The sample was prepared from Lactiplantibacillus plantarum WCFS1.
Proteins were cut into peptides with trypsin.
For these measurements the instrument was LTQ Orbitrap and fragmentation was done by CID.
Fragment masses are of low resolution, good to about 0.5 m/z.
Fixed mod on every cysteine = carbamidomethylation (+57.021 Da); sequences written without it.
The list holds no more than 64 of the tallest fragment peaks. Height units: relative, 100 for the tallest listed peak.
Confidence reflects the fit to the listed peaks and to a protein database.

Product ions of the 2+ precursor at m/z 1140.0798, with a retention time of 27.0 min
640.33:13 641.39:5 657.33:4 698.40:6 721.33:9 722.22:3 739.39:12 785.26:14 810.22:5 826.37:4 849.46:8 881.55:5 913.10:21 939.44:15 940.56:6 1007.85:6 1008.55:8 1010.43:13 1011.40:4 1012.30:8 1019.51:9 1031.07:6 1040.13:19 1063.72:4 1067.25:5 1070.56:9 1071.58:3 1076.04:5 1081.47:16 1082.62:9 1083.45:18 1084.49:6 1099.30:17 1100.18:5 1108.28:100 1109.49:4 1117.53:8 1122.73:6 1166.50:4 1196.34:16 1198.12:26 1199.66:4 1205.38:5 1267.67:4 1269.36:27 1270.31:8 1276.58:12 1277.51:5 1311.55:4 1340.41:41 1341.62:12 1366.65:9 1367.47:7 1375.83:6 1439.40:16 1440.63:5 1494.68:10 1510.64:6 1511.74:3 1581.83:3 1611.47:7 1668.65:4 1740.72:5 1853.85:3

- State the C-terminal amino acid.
  R, arginine.

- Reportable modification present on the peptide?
  Yes. The peptide carries the following: oxidation on M19 and oxidation on M20.

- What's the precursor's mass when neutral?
  Taking the proton mass 1.00728 off the m/z and then multiplying by 2 gives 2278.145 Da.

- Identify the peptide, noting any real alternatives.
  ISPKIETAVAADAVQSSAM[Oxidation]M[Oxidation]AR [very high]

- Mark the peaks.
  785.26 (y7), 913.10 (y8), 1012.30 (y9), 1269.36 (y12), 1340.41 (y13), 1439.40 (y14), 1510.64 (y15), 1611.47 (y16), 1740.72 (y17), 1853.85 (y18), 1040.13 (y20^2), 939.44 (b9), 1010.43 (b10), 1081.47 (b11), 1267.67 (b13), 1366.65 (b14), 1494.68 (b15), 1581.83 (b16), 1668.65 (b17), 640.33 (a6), 1083.45 (y10 or y21^2), 940.56 (b9+i), 1011.40 (b10+i), 1082.62 (b11+i), 1270.31 (y12+i), 1367.47 (b14+i), 1511.74 (y15+i)

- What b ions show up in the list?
  b9, b10, b11, b13, b14, b15, b16 and b17.

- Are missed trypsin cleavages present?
  The sequence shows 1: after K4.